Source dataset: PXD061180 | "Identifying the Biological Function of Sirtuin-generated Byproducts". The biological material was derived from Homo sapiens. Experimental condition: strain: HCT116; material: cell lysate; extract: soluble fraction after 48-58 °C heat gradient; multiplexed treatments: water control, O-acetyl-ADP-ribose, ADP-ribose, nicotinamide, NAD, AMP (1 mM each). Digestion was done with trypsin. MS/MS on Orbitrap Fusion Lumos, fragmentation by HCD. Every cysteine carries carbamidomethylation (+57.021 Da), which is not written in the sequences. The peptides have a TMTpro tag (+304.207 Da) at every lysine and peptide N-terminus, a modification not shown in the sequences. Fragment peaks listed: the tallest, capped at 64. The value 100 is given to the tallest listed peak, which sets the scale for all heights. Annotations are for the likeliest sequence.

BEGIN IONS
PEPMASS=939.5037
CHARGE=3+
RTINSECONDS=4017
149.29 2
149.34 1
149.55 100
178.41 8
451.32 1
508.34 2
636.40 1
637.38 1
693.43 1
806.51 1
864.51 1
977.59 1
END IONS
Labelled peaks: {"508.34": "y_2", "806.51": "b_5", "637.38": "y_3", "451.32": "y_1", "864.51": "y_5", "636.40": "b_3", "693.43": "b_4"}
Suggested sequence: AFIGIGNSDQEM[Oxidation]QQLNLEGK [very likely]
Mods: oxidation on M12
Chemical formula: C109[13C]14H200N28[15N]4O40S
Precursor mass error: +7.9 ppm
Matched intensity: 8%
Source protein: Recombining binding protein suppressor of hairless (RBPJ, Q06330)
Species: Homo sapiens